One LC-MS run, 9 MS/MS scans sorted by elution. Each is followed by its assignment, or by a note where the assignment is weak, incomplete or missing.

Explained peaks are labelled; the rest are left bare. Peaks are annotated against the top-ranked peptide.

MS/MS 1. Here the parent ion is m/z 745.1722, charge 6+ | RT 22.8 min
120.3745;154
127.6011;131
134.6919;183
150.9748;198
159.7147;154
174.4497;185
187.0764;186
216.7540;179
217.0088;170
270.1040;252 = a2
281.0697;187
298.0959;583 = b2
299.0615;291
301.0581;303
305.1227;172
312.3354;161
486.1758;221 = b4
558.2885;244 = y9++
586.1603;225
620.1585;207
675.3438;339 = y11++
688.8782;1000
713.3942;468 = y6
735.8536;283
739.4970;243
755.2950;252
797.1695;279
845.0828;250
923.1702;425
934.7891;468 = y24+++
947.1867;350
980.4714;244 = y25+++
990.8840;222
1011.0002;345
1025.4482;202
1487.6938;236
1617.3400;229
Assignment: C(+57.02)HSTPPPHDADSSHHN(+0.98)GTAEQDRKPPEEPHHHQPSKPER as its M+1 isotope, probability 55%
Neutral mass: 4464.990 Da (M+1 peak)

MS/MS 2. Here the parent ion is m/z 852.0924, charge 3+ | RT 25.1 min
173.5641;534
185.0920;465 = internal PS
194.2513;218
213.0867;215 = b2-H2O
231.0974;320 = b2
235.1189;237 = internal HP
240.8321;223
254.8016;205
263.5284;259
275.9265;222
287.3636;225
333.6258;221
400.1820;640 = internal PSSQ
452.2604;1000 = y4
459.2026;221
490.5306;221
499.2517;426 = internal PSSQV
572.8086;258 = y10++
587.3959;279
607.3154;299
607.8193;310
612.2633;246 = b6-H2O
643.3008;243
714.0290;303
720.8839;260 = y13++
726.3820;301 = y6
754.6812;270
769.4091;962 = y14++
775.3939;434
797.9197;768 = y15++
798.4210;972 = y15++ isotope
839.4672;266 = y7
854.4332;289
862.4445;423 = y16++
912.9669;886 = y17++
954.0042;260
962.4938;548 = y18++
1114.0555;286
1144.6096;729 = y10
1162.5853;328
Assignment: ETPSSQVTEGPPAQPAHLHHPHAK as its M+1 isotope, probability 90%
Molecular formula: C111H169N35O35 | Intensity explained: 63% | Bonds covered: 11 of 23 | Neutral mass: 2553.255 Da (M+1 peak) | Residues whose order the peaks leave open: E1-T2, P3-Q6, P12-Q14, P15-H17, P21-K24

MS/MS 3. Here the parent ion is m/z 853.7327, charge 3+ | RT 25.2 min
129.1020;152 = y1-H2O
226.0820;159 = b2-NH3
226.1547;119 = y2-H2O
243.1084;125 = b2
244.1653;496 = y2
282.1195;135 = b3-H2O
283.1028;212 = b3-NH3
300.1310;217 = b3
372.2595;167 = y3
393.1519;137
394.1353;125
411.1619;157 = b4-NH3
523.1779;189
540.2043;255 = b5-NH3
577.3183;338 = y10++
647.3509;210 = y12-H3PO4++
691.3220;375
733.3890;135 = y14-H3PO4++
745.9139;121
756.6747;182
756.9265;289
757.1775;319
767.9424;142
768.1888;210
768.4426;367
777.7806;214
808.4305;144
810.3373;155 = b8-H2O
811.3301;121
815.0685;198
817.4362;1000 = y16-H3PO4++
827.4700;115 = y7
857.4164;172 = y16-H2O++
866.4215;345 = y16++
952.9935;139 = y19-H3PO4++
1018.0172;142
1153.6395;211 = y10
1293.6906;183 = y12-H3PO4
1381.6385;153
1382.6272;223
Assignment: QNGQEAEAPATAAS(+79.97)PTQQQQAKPK, probability 90%
Molecular formula: C102H168N33O42P | Intensity explained: 59% | Bonds covered: 7 of 23 | Neutral mass: 2558.176 Da | Residues whose order the peaks leave open: Q1-N2, Q4-A8, P9-S14, P15-Q17, Q18-A21, P23-K24

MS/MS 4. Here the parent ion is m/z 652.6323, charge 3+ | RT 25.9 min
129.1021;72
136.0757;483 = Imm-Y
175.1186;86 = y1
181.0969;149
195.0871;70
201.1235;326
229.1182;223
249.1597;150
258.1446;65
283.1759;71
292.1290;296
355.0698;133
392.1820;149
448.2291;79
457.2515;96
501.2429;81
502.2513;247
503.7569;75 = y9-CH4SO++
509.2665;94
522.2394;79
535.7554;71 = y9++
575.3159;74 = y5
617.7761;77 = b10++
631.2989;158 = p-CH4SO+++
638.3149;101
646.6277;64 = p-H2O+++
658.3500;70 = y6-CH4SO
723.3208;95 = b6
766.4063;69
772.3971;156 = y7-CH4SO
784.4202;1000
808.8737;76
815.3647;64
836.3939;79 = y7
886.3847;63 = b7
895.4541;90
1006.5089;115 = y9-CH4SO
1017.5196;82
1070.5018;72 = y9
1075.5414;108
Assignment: FIDH(+15.99)GHYPHNM(+15.99)LSAER, probability 15% or FIDHGH(+15.99)YPHNM(+15.99)LSAER, probability 15%
Neutral mass: 1954.875 Da

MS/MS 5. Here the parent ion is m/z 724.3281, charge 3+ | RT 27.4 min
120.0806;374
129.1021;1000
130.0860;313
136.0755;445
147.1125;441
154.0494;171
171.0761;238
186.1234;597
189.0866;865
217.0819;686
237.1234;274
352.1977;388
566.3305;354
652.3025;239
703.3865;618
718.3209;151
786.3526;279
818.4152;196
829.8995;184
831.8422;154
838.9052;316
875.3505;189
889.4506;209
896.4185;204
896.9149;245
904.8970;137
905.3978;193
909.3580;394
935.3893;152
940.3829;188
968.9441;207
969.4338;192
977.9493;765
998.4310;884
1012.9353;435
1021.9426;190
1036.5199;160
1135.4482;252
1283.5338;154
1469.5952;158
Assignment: unidentified
Neutral mass: 2169.962 Da

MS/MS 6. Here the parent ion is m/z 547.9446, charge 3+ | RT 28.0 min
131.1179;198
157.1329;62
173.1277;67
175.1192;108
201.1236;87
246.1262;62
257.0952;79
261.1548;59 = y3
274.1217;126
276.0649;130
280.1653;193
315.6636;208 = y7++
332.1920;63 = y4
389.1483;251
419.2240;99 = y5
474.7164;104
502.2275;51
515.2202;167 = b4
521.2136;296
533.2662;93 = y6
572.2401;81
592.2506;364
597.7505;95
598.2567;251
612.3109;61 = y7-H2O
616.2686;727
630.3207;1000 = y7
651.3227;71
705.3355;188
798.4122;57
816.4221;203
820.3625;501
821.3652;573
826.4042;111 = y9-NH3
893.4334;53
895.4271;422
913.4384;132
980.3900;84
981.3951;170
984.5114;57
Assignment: RQDDAPLNVPNSAGGK as its M+3 isotope, probability 60% or RQDDAPLN(+0.98)VPNSAGGK as its M+2 isotope, probability 20%
Neutral mass: 1640.812 Da (M+3 peak)

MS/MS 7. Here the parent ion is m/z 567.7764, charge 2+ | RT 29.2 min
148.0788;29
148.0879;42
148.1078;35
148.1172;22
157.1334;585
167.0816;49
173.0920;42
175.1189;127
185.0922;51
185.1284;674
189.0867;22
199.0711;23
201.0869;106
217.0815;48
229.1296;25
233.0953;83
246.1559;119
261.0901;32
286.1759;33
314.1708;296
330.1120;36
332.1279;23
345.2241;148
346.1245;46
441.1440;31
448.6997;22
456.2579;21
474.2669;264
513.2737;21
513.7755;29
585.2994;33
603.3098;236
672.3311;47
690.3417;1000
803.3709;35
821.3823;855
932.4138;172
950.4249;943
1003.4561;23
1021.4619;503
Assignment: no confident match
Neutral mass: 1133.538 Da

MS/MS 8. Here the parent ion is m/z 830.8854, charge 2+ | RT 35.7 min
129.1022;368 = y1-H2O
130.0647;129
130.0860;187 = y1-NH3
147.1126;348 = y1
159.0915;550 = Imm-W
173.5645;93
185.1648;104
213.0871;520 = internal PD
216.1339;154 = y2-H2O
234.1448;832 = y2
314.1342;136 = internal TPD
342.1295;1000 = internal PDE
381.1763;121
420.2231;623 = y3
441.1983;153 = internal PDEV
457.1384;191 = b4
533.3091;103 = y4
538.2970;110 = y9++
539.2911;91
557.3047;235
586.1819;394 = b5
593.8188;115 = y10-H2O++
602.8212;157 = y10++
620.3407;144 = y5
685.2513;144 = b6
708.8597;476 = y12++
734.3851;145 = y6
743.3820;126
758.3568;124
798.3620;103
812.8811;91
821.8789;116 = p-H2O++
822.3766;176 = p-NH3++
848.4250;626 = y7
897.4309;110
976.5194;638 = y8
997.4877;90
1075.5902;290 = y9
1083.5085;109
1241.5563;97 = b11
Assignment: C(+39.99)TPDEVKNNSLWSK, probability 75%
Neutral mass: 1659.756 Da

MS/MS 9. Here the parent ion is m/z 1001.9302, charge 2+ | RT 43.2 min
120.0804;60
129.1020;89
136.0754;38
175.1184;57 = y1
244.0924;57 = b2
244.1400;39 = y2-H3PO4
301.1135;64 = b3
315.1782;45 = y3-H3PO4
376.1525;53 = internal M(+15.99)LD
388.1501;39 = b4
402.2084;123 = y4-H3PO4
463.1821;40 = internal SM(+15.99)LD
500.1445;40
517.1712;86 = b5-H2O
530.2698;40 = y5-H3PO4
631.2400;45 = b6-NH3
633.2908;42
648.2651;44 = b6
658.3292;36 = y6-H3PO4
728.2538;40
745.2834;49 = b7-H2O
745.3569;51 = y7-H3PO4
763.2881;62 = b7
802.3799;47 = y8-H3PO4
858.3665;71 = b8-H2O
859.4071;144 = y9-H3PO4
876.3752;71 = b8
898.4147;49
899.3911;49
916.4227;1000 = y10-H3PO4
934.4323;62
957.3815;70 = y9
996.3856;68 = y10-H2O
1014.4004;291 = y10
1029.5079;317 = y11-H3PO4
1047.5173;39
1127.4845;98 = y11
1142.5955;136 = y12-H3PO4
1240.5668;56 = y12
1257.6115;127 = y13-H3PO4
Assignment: DQGSM(+15.99)LDLIGGGSQQSAS(+79.97)R, probability 95%
Molecular formula: C75H128N25O35PS | Intensity explained: 87% | Bonds covered: 9 of 18 | Neutral mass: 2001.846 Da | Residues whose order the peaks leave open: D1-Q2, M5-L6, G11-S18

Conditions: Enzyme: trypsin. Instrument used: Orbitrap Fusion.